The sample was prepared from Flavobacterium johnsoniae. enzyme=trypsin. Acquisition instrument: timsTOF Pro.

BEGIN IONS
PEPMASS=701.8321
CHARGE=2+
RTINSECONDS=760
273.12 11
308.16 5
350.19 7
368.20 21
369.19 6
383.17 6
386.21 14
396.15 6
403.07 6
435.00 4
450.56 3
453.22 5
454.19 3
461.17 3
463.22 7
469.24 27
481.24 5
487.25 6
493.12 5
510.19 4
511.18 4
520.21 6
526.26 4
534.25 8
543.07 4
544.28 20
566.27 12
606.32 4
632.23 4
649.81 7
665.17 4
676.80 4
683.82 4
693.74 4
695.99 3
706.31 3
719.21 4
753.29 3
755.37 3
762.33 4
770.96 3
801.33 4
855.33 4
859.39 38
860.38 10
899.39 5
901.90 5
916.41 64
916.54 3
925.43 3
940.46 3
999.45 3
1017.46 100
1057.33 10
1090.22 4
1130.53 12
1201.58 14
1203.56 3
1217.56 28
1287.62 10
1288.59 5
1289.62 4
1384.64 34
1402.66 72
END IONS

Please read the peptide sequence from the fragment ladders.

In neutral form, the 2+ precursor at m/z 701.8321 has a mass of 1401.650 Da.

y fragments, read from the C-terminus, starting with one water and one proton (19.018):
y 534.25: +515.23 = an unread stretch
y 762.33: +228.08 = a mass that would fit M + P, or N + N
y 859.39: +97.06 = P
y 916.41: +57.02 = G
y 1017.46: +101.05 = T
y 1130.53: +113.07 = L/I
y 1217.56: +87.03 = S
y 1288.59: +71.03 = A
Mass difference, last y ion to MH+: 114.07 = N

Start at 1.007 (a proton) and follow the b series from the N-terminus:
b 273.12: +272.11 = an unread stretch
b 386.21: +113.09 = L/I
b 487.25: +101.04 = T
b 544.28: +57.03 = G
b 755.37: +211.09 = a mass that would fit N + P
b 940.46: +185.09 = a mass that would fit A + N, or G + Q
Last b -> MH+ - H2O (whole peptide): 444.19 = an unread stretch

Between the cleavages of b 755.37 and y 762.33, by the precursor mass: 114.04 = N
Between the cleavages of b 755.37 and y 534.25, by the precursor mass: 114.04 = N
Between the cleavages of b 940.46 and y 534.25, by the precursor mass: 71.05 = A

The steps fix NASLTGPNNA(444.19 Da), where a mass stands for residues that they leave open. I and L are not distinguished.

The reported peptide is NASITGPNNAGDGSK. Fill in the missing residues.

- GDGSK: calculated 444.197, observed 444.19
The peptide's calculated mass is 1401.648 Da.

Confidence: 99%
Peak identities:
534.25,y6
762.33,y8
859.39,y9
916.41,y10
1017.46,y11
1130.53,y12
1217.56,y13
1288.59,y14
273.12,b3
386.21,b4
487.25,b5
544.28,b6
755.37,b8
940.46,b10
899.39,y10-17
999.45,y11-18
368.20,b4-18
469.24,b5-18
526.26,b6-18
1402.66,prec